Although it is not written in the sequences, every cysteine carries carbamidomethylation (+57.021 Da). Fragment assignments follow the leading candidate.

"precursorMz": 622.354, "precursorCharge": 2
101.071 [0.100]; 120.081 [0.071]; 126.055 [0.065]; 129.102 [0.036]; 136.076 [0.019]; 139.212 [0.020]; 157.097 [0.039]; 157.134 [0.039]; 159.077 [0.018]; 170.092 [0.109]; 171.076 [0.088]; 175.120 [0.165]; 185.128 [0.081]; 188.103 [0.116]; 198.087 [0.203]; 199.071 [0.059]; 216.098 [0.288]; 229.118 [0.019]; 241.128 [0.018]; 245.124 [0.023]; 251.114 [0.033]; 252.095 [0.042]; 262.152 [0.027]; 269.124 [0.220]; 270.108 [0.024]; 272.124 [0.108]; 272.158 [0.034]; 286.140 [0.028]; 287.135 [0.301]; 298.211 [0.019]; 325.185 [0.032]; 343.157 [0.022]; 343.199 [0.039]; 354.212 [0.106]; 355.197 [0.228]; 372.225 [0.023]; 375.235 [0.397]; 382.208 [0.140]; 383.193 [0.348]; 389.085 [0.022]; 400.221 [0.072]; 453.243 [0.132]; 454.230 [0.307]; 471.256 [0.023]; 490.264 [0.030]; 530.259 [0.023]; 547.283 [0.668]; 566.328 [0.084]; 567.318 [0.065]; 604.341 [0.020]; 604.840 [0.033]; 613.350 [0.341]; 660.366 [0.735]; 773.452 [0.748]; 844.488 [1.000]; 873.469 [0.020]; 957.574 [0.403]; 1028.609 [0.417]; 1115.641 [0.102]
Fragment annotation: 175.120 -> y1 | 262.152 -> y2 | 375.235 -> y3 | 490.264 -> y4 | 547.283 -> y5 | 660.366 -> y6 | 773.452 -> y7 | 844.488 -> y8 | 957.574 -> y9 | 1028.609 -> y10 | 1115.641 -> y11 | 216.098 -> b2 | 287.135 -> b3 | 400.221 -> b4 | 471.256 -> b5 | 245.124 -> y2-17 | 530.259 -> y5-17 | 198.087 -> b2-18 | 199.071 -> b2-17 | 269.124 -> b3-18 | 270.108 -> b3-17 | 382.208 -> b4-18 | 383.193 -> b4-17 | 453.243 -> b5-18 | 454.230 -> b5-17 | 566.328 -> b6-18 | 567.318 -> b6-17 | 101.071 -> a1 | 188.103 -> a2 | 372.225 -> a4 | 613.350 -> p-18(2+) | 157.134 -> int AL-28 | 159.077 -> int SA | 185.128 -> int AL | 229.118 -> int DL | 272.158 -> int SAL | 286.140 -> int LGD | 298.211 -> int LAL | 343.199 -> int SALA
Candidate peptides: {"QSALALLGDLSR": 0.99}
PTMs: none
Chemical formula: C53H94N16O18
Intensity explained: 87%
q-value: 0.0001

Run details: The proteins were cleaved with trypsin. The instrument used was Q Exactive.